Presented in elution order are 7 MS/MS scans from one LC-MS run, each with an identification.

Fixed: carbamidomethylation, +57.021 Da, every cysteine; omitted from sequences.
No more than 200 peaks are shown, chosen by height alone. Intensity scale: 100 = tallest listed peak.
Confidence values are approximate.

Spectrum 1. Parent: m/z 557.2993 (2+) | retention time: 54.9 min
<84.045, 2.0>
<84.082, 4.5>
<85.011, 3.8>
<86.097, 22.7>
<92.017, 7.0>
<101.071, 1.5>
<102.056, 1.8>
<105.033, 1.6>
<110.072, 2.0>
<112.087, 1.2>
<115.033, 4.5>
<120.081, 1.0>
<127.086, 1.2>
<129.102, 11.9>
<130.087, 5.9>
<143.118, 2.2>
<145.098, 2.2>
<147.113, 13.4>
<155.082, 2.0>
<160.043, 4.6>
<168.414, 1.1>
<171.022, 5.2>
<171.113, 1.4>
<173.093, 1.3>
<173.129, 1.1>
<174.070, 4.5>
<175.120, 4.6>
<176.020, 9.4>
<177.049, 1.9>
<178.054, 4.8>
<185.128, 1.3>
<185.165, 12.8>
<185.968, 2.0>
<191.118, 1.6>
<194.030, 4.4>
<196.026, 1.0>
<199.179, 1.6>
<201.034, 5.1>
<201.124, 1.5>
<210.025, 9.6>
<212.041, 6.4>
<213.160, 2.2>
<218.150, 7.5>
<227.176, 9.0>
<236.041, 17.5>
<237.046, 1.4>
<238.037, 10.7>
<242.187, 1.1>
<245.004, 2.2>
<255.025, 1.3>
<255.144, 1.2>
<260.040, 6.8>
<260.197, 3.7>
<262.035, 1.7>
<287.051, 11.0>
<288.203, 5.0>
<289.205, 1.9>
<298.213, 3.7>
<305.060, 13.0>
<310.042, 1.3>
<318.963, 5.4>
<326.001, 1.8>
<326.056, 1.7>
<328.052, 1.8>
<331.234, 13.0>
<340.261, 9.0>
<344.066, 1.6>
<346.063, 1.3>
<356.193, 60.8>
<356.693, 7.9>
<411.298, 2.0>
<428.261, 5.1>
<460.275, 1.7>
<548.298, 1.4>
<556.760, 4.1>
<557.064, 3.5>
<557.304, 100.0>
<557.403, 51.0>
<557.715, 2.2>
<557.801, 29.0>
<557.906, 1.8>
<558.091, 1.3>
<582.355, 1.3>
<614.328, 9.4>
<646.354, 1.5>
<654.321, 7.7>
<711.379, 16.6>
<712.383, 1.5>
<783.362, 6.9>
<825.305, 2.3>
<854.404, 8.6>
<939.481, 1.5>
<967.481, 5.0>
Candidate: RDVPEGEALK
Posterior probability: 90%
Precursor mass error: +1.3 ppm | Intensity explained: 18% | Protein's organism: Pseudomonas aeruginosa
Fragment matches: 86.10 [Imm-L/I], 147.11 [y1], 331.23 [y3], 129.10 [y1-H2O], 854.40 [b8], 654.32 [b6], 783.36 [b7], 130.09 [y1-NH3], 967.48 [b9], 84.08 [Imm-K-NH3], 260.20 [y2], 84.05 [Imm-E-H2O], 102.06 [Imm-E], 460.28 [y4], 939.48 [y9-H2O], 548.30 [precursor-H2O++], 112.09 [Imm-R-NH3], 242.19 [y2-H2O]

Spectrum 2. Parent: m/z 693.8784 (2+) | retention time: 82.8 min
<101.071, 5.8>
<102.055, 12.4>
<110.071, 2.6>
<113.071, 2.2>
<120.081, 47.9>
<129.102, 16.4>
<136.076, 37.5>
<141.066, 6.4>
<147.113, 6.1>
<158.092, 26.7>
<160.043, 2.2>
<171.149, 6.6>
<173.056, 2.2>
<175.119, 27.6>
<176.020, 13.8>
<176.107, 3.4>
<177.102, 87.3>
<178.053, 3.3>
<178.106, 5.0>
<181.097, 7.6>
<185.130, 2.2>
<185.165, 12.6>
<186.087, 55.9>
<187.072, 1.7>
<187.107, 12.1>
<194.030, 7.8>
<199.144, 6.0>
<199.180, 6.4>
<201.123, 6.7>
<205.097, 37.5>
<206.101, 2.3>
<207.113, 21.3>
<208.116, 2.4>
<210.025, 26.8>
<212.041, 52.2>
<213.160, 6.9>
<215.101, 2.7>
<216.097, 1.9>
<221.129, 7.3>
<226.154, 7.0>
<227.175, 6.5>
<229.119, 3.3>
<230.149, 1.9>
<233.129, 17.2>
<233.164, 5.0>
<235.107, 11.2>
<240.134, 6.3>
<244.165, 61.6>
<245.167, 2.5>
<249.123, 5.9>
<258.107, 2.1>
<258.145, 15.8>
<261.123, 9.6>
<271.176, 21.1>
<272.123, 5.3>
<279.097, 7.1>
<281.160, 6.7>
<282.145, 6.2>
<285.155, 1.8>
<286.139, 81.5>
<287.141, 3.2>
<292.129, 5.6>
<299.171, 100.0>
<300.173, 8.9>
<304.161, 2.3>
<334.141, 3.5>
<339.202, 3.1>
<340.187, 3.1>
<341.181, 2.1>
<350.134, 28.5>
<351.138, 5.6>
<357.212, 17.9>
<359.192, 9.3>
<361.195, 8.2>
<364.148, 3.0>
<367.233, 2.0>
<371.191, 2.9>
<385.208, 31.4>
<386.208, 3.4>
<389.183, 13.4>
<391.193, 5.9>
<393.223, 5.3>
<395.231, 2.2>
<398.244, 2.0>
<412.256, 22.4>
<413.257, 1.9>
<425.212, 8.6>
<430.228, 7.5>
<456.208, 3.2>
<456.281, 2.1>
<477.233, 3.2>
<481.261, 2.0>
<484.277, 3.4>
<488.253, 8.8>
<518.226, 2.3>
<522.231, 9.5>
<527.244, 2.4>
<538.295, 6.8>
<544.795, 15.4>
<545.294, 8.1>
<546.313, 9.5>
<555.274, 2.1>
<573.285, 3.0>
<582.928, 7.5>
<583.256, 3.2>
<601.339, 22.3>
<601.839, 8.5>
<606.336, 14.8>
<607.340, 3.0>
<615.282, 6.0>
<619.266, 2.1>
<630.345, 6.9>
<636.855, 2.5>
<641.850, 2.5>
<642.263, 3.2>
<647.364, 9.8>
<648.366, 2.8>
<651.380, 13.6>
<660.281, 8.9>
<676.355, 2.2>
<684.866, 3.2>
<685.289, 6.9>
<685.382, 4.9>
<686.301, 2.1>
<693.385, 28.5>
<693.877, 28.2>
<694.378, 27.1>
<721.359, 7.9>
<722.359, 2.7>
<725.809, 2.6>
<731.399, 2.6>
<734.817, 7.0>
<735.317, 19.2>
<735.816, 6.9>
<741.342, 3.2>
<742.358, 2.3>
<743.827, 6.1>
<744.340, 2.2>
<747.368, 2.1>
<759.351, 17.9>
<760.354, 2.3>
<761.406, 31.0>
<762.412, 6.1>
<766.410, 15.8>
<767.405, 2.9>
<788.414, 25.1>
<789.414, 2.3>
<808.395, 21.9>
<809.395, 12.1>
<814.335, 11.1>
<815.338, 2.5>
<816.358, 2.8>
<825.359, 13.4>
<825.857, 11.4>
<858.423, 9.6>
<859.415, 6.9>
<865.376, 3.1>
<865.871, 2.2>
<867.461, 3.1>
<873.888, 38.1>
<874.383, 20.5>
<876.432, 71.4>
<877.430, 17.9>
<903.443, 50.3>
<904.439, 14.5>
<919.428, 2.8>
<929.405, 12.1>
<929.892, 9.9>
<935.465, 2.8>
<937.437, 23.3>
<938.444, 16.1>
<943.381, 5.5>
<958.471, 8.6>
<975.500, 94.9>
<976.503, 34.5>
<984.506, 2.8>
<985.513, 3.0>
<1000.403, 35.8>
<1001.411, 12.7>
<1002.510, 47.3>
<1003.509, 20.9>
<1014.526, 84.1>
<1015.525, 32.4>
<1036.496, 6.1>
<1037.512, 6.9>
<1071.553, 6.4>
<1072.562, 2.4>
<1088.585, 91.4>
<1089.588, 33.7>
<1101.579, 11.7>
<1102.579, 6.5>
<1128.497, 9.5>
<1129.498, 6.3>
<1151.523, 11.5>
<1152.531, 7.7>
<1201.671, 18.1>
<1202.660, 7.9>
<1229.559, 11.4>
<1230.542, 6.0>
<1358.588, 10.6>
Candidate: NALLVDNTGKWR
Posterior probability: 99%
Precursor mass error: +0.5 ppm | Intensity explained: 32% | Protein's organism: Pseudomonas aeruginosa
Fragment matches: 299.17 [b3], 975.50 [y8], 1088.59 [y9], 876.43 [y7], 186.09 [b2], 976.50 [y8 isotope], 1089.59 [y9 isotope], 761.41 [y6], 693.88 [precursor++], 175.12 [y1], 694.38 [precursor++ isotope], 158.09 [a2], 412.26 [b4], 601.34 [y10++], 271.18 [a3], 1201.67 [y10], 877.43 [y7 isotope], 544.80 [y9++], 647.36 [y5], 858.42 [y7-H2O], 546.31 [y4], 300.17 [b3 isotope], 488.25 [y8++], 958.47 [y8-NH3], 601.84 [y10++ isotope], 361.20 [y2], 545.29 [y9++ isotope], 281.16 [b3-H2O], 1071.55 [y9-NH3], 282.15 [b3-NH3], 762.41 [y6 isotope], 684.87 [precursor-H2O++], 648.37 [y5 isotope], 636.86 [y11++], 1072.56 [y9-NH3 isotope], 395.23 [b4-NH3], 413.26 [b4 isotope]
Likely interfering peptide: GFEPYQETKGEEYMSER (3+), giving 205.10 [b2], 304.16 [y2], 334.14 [b3], 391.19 [y3], 522.23 [y4], 814.34 [y6], 943.38 [y7], 1000.40 [y8], 1128.50 [y9], 1358.59 [y11]

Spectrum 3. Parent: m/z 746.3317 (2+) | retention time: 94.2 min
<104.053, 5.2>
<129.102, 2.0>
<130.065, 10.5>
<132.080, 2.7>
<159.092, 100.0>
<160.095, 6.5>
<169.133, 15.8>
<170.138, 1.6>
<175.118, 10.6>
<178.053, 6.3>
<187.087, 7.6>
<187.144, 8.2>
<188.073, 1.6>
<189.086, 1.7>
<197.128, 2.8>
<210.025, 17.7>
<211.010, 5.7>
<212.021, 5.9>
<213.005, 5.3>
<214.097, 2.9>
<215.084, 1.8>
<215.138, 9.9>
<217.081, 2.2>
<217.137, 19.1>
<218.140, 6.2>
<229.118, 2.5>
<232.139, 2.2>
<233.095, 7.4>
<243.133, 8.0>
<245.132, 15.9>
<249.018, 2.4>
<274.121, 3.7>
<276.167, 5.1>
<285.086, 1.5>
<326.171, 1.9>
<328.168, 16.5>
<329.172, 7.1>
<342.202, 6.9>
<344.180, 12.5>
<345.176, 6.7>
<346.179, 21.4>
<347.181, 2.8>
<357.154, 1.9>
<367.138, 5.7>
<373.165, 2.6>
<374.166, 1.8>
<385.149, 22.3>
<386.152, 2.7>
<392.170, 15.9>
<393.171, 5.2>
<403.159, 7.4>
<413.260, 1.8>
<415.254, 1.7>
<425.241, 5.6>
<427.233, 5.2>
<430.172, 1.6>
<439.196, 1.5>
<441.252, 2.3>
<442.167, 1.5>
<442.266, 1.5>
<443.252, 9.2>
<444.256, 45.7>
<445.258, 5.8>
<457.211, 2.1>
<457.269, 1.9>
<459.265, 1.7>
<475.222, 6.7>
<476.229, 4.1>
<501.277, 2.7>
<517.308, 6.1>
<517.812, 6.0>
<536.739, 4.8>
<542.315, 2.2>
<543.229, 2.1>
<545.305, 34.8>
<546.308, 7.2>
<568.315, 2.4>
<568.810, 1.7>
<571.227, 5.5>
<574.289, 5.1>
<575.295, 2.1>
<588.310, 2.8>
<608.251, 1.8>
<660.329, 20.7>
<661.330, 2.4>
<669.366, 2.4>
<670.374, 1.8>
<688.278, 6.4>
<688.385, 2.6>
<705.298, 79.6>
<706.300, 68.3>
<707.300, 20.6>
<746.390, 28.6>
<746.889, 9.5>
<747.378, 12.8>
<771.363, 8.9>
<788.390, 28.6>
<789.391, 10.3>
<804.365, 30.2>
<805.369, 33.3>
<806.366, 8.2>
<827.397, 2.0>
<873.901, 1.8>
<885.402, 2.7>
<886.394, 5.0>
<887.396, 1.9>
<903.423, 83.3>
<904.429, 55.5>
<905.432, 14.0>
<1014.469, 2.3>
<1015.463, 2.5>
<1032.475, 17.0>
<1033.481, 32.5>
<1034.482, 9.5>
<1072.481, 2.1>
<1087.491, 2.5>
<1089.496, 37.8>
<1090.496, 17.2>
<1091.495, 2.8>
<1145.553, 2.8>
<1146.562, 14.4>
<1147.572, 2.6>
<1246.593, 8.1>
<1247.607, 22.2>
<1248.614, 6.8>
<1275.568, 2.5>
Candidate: ESWWDQDTPATR
Posterior probability: 99%
Precursor mass error: +4.2 ppm | Intensity explained: 42% | Protein's organism: Pseudomonas aeruginosa
Fragment matches: 159.09 [Imm-W], 903.42 [y8], 904.43 [y8 isotope], 444.26 [y4], 1089.50 [y9], 545.31 [y5], 788.39 [y7], 385.15 [b3-H2O], 660.33 [y6], 1090.50 [y9 isotope], 905.43 [y8 2nd isotope], 175.12 [y1], 789.39 [y7 isotope], 771.36 [y7-NH3], 403.16 [b3], 546.31 [y5 isotope], 160.10 [Imm-W isotope], 445.26 [y4 isotope], 571.23 [b4-H2O], 427.23 [y4-NH3], 276.17 [y2], 886.39 [y8-NH3], 536.74 [y9-NH3++], 274.12 [internal SW], 1091.50 [y9 2nd isotope], 885.40 [y8-H2O], 386.15 [b3-H2O isotope], 373.17 [internal WW], 1275.57 [y10], 661.33 [y6 isotope], 217.08 [b2], 1072.48 [y9-NH3], 887.40 [y8-NH3 isotope], 189.09 [a2], 430.17 [internal WDQ]
Likely interfering peptide: IMTLEVVPTDCGR (2+), giving 232.14 [y2], 245.13 [b2], 346.18 [b3], 392.17 [y3], 459.27 [b4], 588.31 [b5], 705.30 [y6], 804.37 [y7], 1032.48 [y9], 1145.55 [y10]

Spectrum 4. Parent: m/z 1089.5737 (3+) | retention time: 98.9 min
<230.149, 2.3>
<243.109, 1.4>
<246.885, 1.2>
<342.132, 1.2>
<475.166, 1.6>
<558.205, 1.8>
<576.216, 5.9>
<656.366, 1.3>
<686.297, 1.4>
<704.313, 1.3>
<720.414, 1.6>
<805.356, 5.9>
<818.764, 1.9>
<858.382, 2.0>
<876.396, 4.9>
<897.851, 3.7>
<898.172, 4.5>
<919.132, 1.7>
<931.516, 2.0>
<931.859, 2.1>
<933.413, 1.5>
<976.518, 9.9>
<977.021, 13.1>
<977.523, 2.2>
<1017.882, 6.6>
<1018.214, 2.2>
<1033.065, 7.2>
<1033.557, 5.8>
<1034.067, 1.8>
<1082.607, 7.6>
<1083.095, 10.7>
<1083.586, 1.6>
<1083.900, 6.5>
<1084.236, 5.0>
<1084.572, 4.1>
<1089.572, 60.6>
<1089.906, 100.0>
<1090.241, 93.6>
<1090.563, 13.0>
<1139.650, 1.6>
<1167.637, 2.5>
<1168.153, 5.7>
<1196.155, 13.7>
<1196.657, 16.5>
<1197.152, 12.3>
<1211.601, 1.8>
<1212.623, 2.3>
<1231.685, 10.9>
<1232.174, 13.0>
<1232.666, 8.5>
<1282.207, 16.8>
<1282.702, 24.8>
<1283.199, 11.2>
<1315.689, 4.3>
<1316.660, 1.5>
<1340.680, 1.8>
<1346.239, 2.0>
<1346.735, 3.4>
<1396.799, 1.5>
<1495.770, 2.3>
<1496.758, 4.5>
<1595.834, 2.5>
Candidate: SEEETKTAGGIVLPGSAAEKPNRGEVVAVGTGR
Posterior probability: 90%
Precursor mass error: +2.8 ppm | Intensity explained: 81% | Protein's organism: Pseudomonas aeruginosa
Fragment matches: 1089.91 [precursor+++ isotope], 1090.24 [precursor+++ 2nd isotope], 1089.57 [precursor+++], 1282.70 [y27++ isotope], 1282.21 [y27++], 1196.66 [y25++ isotope], 1196.16 [y25++], 977.02 [y20++ isotope], 1197.15 [y25++ 2nd isotope], 1283.20 [y27++ 2nd isotope], 1231.69 [y26++], 976.52 [y20++], 1082.61 [y22++], 1033.07 [y21++], 1083.90 [precursor-NH3+++], 805.36 [b7], 576.22 [b5], 1084.24 [precursor-NH3+++ isotope], 876.40 [b8], 1315.69 [b13], 1084.57 [precursor-NH3+++ 2nd isotope], 1346.74 [y28++ isotope], 1167.64 [y24++], 230.15 [internal TK], 977.52 [y20++ 2nd isotope], 858.38 [b8-H2O], 1346.24 [y28++], 558.21 [b5-H2O], 475.17 [b4], 720.41 [y14++], 933.41 [b9], 1396.80 [y29++], 686.30 [b6-H2O], 656.37 [y13++], 704.31 [b6]

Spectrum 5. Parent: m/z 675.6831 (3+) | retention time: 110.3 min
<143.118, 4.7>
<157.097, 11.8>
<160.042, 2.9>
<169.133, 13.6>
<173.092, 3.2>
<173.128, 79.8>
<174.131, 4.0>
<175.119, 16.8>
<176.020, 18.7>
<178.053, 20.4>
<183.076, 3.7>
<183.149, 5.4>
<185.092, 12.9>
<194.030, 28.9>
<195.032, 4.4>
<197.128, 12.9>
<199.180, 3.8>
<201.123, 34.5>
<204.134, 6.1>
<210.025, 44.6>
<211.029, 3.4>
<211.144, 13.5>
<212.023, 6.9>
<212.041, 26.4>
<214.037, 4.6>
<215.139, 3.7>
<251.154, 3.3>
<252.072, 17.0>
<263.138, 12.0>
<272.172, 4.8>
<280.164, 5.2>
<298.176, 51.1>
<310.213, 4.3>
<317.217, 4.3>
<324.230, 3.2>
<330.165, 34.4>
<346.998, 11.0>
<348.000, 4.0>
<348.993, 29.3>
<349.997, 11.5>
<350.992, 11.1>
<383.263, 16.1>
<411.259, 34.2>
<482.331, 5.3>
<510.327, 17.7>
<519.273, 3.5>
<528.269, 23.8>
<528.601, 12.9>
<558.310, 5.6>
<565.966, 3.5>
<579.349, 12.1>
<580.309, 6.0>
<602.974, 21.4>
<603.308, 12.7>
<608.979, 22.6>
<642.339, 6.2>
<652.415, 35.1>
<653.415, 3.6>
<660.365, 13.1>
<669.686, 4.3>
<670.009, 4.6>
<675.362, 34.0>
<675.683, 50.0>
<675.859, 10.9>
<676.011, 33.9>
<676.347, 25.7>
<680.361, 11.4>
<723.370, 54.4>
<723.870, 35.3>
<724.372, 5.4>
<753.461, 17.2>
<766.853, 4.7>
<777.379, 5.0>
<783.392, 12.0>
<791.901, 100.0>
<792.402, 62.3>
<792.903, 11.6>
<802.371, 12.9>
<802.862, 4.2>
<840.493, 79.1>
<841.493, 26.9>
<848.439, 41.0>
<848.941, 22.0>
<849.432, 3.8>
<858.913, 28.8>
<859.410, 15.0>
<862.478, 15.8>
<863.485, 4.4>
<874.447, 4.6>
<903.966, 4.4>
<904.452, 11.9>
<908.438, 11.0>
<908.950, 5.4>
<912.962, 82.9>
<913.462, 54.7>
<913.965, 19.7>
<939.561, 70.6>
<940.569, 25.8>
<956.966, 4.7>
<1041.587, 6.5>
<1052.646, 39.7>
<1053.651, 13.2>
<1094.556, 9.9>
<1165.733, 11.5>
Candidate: TVEIHSNEIARDVGETVR
Posterior probability: 90%
Precursor mass error: -0.6 ppm | Intensity explained: 40% | Protein's organism: Pseudomonas aeruginosa
Fragment matches: 791.90 [y14++], 912.96 [y16++], 173.13 [a2], 792.40 [y14++ isotope], 913.46 [y16++ isotope], 723.37 [y13++], 675.68 [precursor+++], 848.44 [y15++], 723.87 [y13++ isotope], 201.12 [b2], 330.17 [b3], 608.98 [y16+++], 848.94 [y15++ isotope], 913.97 [y16++ 2nd isotope], 175.12 [y1], 660.37 [y6], 783.39 [y14-NH3++], 904.45 [y16-NH3++], 792.90 [y14++ 2nd isotope], 580.31 [b5], 558.31 [y10++], 724.37 [y13++ 2nd isotope], 670.01 [precursor-NH3+++], 174.13 [a2 isotope], 565.97 [y15+++]

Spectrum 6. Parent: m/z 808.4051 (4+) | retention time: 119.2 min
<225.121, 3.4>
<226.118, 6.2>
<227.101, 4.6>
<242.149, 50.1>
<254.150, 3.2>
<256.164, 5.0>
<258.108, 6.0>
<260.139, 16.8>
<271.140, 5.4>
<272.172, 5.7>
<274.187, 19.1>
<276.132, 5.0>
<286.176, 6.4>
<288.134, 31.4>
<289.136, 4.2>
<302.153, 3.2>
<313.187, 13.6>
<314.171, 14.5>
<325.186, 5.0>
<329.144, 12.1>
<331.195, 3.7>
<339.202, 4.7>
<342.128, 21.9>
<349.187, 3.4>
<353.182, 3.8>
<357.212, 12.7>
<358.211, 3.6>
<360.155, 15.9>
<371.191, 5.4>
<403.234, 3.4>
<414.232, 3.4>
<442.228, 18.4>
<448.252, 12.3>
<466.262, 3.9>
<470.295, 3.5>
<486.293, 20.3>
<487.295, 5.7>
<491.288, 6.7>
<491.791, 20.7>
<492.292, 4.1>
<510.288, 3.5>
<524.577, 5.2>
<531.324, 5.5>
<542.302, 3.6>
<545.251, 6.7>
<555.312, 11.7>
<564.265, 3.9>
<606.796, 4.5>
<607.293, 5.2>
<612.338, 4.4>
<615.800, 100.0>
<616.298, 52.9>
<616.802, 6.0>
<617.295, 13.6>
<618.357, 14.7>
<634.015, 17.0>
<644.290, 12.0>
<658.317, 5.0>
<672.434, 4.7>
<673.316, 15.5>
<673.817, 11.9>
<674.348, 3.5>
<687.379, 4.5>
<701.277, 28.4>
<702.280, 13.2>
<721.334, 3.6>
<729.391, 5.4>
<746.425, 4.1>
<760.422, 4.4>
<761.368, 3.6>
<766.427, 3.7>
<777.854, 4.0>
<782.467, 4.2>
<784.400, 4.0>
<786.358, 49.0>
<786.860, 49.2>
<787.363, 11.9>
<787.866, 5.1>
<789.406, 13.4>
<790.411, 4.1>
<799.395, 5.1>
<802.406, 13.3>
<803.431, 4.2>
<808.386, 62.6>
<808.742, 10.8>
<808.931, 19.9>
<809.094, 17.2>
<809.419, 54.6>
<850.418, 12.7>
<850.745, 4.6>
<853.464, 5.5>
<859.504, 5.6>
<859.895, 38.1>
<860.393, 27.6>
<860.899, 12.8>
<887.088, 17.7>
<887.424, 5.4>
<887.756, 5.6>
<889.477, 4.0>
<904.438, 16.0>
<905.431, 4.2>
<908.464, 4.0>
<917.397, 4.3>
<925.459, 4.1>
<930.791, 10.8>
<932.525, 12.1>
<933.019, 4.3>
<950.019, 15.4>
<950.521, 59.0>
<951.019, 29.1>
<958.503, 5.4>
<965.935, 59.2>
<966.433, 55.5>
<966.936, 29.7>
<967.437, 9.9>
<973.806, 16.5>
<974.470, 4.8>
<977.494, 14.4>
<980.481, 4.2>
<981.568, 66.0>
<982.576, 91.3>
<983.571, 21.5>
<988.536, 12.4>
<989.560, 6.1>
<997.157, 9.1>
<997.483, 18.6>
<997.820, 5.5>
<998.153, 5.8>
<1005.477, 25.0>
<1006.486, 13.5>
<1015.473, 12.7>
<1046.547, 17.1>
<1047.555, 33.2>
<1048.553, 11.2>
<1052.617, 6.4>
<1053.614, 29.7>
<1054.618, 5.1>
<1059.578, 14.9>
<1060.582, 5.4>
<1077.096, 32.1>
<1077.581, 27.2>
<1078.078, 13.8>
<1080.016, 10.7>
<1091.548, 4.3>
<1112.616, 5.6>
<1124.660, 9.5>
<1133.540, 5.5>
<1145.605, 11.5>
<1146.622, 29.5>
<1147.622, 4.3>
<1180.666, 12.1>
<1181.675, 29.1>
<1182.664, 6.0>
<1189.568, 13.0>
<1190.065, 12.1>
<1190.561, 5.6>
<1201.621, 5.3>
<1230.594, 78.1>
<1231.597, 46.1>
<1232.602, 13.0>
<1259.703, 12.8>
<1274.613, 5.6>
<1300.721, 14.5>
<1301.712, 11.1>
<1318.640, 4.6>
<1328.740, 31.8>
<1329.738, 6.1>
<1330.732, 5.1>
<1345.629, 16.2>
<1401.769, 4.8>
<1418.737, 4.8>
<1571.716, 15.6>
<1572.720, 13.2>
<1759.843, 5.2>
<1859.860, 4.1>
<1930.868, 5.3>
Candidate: GAIAELQGLGYKVPDFPEDPQTDEEKEVR
Posterior probability: 99%
Precursor mass error: +4.1 ppm | Intensity explained: 47% | Protein's organism: Pseudomonas aeruginosa
Fragment matches: 615.80 [y10++], 1230.59 [y10], 965.94 [y16++], 966.43 [y16++ isotope], 616.30 [y10++ isotope], 242.15 [b3], 786.86 [y13++ isotope], 786.36 [y13++], 1231.60 [y10 isotope], 859.90 [y14++], 966.94 [y16++ 2nd isotope], 701.28 [internal PDFPED], 860.39 [y14++ isotope], 1005.48 [y8], 342.13 [internal PED], 274.19 [y2], 997.48 [y26+++ isotope], 442.23 [b5], 1345.63 [y11], 904.44 [y7], 360.16 [internal PDF], 1571.72 [y13], 673.32 [y11++], 314.17 [internal IAE], 1300.72 [b13], 313.19 [b4], 1006.49 [y8 isotope], 789.41 [y6], 1572.72 [y13 isotope], 702.28 [internal PDFPED isotope], 1232.60 [y10 2nd isotope], 1189.57 [y20++], 860.90 [y14++ 2nd isotope], 1015.47 [y17++], 357.21 [internal KEV], 448.25 [internal GYKV], 1190.07 [y20++ isotope], 644.29 [y16+++], 787.36 [y13++ 2nd isotope], 673.82 [y11++ isotope], 555.31 [b6], 967.44 [y16++ 3rd isotope], 997.16 [y26+++], 616.80 [y10++ 2nd isotope], 998.15 [y26+++ 3rd isotope], 1190.56 [y20++ 2nd isotope], 1274.61 [y22++], 1133.54 [y9], 997.82 [y26+++ 2nd isotope], 853.46 [b9], 531.32 [y4], 371.19 [internal ELQ], 1930.87 [y16], 524.58 [y13+++], 607.29 [y10-NH3++], 787.87 [y13++ 3rd isotope], 256.16 [internal AIA], 339.20 [internal KEV-H2O], 606.80 [y10-H2O++], 917.40 [y15++], 790.41 [y6 isotope], 777.85 [y13-NH3++], 353.18 [internal ELQ-H2O], 358.21 [internal KEV isotope], 403.23 [y3], 349.19 [internal GYK], 414.23 [a5], 302.15 [y7+++]

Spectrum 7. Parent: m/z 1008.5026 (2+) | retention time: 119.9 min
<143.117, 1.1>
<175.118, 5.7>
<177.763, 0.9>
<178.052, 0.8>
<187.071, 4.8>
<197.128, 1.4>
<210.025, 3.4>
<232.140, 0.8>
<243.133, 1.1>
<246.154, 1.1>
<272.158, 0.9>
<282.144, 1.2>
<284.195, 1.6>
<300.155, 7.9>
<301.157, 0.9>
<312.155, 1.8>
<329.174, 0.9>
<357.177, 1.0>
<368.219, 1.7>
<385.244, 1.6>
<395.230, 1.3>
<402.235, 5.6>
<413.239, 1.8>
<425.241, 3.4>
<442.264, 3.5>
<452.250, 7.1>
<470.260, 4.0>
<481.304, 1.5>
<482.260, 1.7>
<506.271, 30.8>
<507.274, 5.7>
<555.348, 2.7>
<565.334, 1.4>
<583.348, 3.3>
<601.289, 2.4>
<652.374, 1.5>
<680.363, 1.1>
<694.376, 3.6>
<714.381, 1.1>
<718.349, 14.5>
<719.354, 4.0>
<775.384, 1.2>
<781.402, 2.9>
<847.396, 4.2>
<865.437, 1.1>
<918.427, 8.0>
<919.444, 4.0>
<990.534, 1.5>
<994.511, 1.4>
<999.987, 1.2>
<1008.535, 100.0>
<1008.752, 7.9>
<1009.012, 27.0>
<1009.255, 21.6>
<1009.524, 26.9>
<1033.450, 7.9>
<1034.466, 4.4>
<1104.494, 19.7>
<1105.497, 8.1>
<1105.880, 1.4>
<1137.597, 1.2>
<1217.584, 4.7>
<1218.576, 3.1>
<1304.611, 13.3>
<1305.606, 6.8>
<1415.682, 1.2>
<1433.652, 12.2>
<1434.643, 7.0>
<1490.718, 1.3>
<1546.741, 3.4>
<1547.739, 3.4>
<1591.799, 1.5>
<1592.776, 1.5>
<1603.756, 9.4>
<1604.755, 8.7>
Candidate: EGLLGLESIADAEPDPYAR
Posterior probability: 99%
Precursor mass error: +2.9 ppm | Intensity explained: 48% | Protein's organism: Pseudomonas aeruginosa
Fragment matches: 506.27 [y4], 1104.49 [y10], 718.35 [y6], 1304.61 [y12], 1433.65 [y13], 1603.76 [y15], 1604.76 [y15 isotope], 1105.50 [y10 isotope], 918.43 [y8], 300.16 [b3], 1033.45 [y9], 452.25 [b5-H2O], 1305.61 [y12 isotope], 507.27 [y4 isotope], 175.12 [y1], 187.07 [b2], 1217.58 [y11], 847.40 [y7], 470.26 [b5], 719.35 [y6 isotope], 694.38 [b7-H2O], 442.26 [a5], 1547.74 [y14 isotope], 1546.74 [y14], 583.35 [b6], 781.40 [b8-H2O], 555.35 [a6], 413.24 [b4], 284.20 [internal GLL], 385.24 [a4], 565.33 [b6-H2O], 395.23 [b4-H2O], 999.99 [precursor-NH3++], 282.14 [b3-H2O], 246.15 [y2], 243.13 [internal LE], 272.16 [a3], 301.16 [b3 isotope]

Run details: The biological material was derived from Pseudomonas aeruginosa PAO1. The sample: strain: PAO1; material: cell lysate; medium: iron-starvation medium. The digesting enzyme was trypsin. Which instrument? Q Exactive.